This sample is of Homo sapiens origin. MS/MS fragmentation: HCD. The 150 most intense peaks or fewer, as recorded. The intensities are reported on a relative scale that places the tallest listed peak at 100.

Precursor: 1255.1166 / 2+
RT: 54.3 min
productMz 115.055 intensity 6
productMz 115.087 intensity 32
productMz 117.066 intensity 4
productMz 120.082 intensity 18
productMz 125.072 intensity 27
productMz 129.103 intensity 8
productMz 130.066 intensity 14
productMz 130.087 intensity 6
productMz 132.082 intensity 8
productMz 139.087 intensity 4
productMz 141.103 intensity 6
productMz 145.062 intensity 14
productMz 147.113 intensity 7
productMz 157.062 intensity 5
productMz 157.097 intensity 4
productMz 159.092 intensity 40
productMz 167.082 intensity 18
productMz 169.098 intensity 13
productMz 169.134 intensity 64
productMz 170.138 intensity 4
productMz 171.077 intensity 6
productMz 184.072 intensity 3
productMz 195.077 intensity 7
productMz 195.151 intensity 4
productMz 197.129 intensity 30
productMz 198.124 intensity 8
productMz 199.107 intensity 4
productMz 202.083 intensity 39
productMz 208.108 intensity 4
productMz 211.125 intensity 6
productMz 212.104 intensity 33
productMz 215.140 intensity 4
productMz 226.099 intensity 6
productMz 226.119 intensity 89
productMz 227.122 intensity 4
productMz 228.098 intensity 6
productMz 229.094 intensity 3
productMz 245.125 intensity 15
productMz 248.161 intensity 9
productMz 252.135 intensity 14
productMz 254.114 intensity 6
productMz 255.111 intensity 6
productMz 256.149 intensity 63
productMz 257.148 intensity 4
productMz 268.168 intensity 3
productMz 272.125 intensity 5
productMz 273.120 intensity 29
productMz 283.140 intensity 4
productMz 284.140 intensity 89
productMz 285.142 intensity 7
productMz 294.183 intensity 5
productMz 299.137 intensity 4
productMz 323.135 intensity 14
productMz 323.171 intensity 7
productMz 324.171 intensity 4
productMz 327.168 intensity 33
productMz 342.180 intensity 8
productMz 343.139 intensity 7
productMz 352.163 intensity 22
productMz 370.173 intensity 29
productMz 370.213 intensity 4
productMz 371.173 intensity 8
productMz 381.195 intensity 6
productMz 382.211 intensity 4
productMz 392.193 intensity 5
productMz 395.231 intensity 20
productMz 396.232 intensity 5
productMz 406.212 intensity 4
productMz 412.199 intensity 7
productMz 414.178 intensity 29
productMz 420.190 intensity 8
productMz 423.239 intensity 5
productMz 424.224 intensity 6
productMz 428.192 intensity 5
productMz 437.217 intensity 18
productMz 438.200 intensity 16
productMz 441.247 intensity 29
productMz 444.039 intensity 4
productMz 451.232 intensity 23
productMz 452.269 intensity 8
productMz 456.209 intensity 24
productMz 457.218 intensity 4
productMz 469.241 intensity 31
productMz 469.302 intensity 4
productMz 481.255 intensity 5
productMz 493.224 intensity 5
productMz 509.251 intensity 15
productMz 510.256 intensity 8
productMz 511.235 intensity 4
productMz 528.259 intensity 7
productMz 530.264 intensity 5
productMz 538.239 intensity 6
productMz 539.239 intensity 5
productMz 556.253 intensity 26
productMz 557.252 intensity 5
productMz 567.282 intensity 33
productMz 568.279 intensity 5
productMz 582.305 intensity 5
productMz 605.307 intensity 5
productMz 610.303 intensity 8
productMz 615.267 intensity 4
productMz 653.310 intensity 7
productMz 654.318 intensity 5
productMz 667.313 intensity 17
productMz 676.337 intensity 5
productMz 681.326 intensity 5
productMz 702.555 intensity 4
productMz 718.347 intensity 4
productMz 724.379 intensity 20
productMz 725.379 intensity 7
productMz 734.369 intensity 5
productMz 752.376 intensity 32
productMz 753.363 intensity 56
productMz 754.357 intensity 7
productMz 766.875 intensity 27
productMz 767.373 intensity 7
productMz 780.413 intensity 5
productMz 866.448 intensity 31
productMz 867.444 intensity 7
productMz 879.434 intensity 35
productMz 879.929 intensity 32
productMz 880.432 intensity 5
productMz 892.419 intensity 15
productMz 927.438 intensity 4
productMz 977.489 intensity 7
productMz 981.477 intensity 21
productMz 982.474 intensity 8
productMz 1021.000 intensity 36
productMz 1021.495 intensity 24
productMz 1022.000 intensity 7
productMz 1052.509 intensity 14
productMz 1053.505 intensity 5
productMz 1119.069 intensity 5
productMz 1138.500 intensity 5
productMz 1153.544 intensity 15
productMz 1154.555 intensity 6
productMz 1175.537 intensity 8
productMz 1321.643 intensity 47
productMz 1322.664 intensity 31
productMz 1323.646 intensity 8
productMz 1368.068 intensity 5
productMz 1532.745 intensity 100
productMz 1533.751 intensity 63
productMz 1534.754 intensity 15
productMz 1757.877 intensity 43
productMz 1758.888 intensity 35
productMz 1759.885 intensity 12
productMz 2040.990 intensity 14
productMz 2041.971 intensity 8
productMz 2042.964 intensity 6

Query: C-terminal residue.
K = lysine.

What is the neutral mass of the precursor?
Result 2508.219 Da; calc: (m/z − 1.00728) × 2.

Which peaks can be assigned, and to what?
147.113 = y1+, 248.161 = y2+, 395.231 = y3+, 567.282 = y5+, 753.363 = y6+, 866.448 = y7+, 981.477 = y8+, 1052.509 = y9+, 1153.544 = y10+, 1321.643 = y12+, 718.347 = y13++, 1532.745 = y14+, 766.875 = y14++, 1757.877 = y16+, 879.434 = y16++, 2040.990 = y18+, 1021.000 = y18++, 1119.069 = y20++, 145.062 = b2+, 202.083 = b3+, 273.120 = b4+, 370.173 = b5+, 469.241 = b6+, 752.376 = b8+, 977.489 = b10+, 129.103 = y1-H2O+, 130.087 = y1-NH3+, 184.072 = b3-H2O+, 255.111 = b4-H2O+, 352.163 = b5-H2O+, 451.232 = b6-H2O+, 734.369 = b8-H2O+, 117.066 = a2+, 245.125 = a4+, 342.180 = a5+, 441.247 = a6+, 724.379 = a8+, 141.103 = internal-AP-CO, 169.098 = internal-AP, 169.134 = internal-PV-CO, 197.129 = internal-PV, 198.124 = internal-PQ-CO, 212.104 = internal-PN, 226.119 = internal-PQ, 268.168 = internal-APV, 283.140 = internal-NPA, 284.140 = internal-PW, 294.183 = internal-PVP, 323.171 = internal-PQP, 381.195 = internal-PWP, 412.199 = internal-WPQ, 437.217 = internal-PQPN, 456.209 = internal-PATAD, 509.251 = internal-PWPQ, 605.307 = internal-PQPNPA, 120.082 = imm(F), 159.092 = imm(W), 170.138 = internal-PV-CO iso1, 227.122 = internal-PQ iso1, 285.142 = internal-PW iso1, 371.173 = b5+ iso1, 396.232 = y3+ iso1, 510.256 = internal-PWPQ iso1, 725.379 = a8+ iso1, 767.373 = y14++ iso1, 867.444 = y7+ iso1, 879.929 = y16++ iso1, 880.432 = y16++ iso2, 982.474 = y8+ iso1, 1021.495 = y18++ iso1, 1022.000 = y18++ iso2, 1053.505 = y9+ iso1, 1154.555 = y10+ iso1, 1533.751 = y14+ iso1, 1534.754 = y14+ iso2, 1758.888 = y16+ iso1, 1759.885 = y16+ iso2

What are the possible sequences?
SGGAPVPWPQPNPATADIWGDFTK
Probability correct: 99%